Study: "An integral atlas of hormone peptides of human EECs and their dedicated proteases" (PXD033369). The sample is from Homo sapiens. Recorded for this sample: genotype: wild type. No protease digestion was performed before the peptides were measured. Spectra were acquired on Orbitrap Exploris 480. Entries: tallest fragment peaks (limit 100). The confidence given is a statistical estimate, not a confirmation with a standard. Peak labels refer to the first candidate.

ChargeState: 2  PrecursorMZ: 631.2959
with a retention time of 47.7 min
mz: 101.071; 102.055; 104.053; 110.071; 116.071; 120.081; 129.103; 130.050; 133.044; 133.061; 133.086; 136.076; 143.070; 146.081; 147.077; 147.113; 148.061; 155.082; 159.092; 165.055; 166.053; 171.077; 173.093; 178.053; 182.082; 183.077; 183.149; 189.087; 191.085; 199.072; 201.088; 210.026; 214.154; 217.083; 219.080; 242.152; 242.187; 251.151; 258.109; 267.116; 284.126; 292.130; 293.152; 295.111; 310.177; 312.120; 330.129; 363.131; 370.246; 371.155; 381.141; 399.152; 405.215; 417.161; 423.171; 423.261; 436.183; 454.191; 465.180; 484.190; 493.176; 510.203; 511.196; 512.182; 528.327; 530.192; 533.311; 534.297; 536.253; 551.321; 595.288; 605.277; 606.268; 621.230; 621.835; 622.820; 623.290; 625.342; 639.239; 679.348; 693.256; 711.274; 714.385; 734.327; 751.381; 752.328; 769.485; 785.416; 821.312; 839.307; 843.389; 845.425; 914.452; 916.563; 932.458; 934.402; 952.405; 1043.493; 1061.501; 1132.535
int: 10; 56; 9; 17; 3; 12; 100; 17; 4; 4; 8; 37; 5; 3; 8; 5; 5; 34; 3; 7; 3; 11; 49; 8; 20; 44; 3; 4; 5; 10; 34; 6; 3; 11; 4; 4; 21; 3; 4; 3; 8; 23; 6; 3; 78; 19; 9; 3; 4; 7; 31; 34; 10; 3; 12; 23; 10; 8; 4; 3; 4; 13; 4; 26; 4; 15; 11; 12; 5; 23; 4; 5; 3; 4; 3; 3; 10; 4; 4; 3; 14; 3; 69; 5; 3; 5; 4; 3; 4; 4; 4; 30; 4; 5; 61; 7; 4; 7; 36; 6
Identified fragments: [(182.082, "y1 +Y"), (310.177, "y2 +K"), (423.261, "y3 +I"), (551.321, "y4 +Q"), (714.385, "y5 +Y"), (845.425, "y6 +M"), (932.458, "y7 +S"), (1061.501, "y8 +E"), (1132.535, "y9 +A"), (201.088, "b2 +EA"), (330.129, "b3 +E"), (417.161, "b4 +S"), (711.274, "b6 +MY"), (952.405, "b8 +QI"), (293.152, "y2-NH3"), (533.311, "y4-H2O"), (534.297, "y4-NH3"), (914.452, "y7-H2O"), (1043.493, "y8-H2O"), (183.077, "b2-H2O"), (312.120, "b3-H2O"), (399.152, "b4-H2O"), (530.192, "b5-H2O"), (693.256, "b6-H2O"), (821.312, "b7-H2O"), (934.402, "b8-H2O"), (102.055, "a1"), (173.093, "a2"), (189.087, "internal ES-CO"), (191.085, "internal SM-CO"), (199.072, "internal ES-H2O"), (214.154, "internal QI-CO"), (217.083, "internal ES"), (219.080, "internal SM"), (242.152, "internal QI"), (242.187, "internal IK"), (267.116, "internal MY-CO"), (292.130, "internal YQ"), (295.111, "internal MY"), (370.246, "internal QIK"), (405.215, "internal YQI"), (423.171, "internal MYQ"), (510.203, "internal SMYQ"), (536.253, "internal MYQI"), (101.071, "Imm-Q"), (104.053, "Imm-M"), (136.076, "Imm-Y")]
Ranked matches:
- EAESMYQIKY 99%
Modifications: none
Calculated monoisotopic mass: 1260.5696 Da
Precursor mass error: +6.0 ppm
Matched intensity: 65%
Bond coverage: 9 of 9
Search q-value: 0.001
Source protein: Keratin, type II cytoskeletal 8 (KRT8, P05787)
Protein's organism: Homo sapiens
Measured neutral mass: 1260.577 Da
Order not shown by the fragments: none